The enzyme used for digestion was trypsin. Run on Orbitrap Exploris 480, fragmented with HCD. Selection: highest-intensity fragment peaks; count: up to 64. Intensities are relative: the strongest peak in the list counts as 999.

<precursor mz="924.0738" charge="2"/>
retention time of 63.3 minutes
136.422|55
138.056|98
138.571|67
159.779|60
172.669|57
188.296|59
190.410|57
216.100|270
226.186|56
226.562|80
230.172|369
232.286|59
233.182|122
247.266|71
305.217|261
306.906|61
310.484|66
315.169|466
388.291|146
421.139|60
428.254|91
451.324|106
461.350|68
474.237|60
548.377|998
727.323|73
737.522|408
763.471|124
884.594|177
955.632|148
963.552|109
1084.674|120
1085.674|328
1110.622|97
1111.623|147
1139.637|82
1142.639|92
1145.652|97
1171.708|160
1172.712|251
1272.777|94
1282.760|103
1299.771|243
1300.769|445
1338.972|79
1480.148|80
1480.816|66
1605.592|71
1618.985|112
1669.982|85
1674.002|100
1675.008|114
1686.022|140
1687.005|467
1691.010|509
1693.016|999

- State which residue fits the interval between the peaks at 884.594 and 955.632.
  For a gap of 71.038, the match is alanine (A), with residue mass 71.037.

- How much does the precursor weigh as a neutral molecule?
  From (m/z − 1.00728) × 2 we get 1846.133 Da.

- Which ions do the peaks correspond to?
  548.38 is y2, 737.52 is b1, 305.22 is intact tag, 1299.77 is b6, 884.59 is b2, 1171.71 is b5, 955.63 is b3, 763.47 is y4, 1084.67 is b4, 963.55 is y6, 451.32 is y1, 1110.62 is y7

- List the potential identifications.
  - [TMTpro]-K[TMTpro]FAESQPK[TMTpro] - 99%

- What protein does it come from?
  Elongation factor 1-gamma (Eef1g, Q9D8N0), residues 220 to 227.

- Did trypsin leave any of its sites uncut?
  Yes; the enzyme missed 1, after K1.

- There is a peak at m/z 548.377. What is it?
  Ion y2 is the peak at m/z 548.377: the last 2 residues (PK), charge 1+.

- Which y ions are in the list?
  y1, y2, y4, y6 and y7.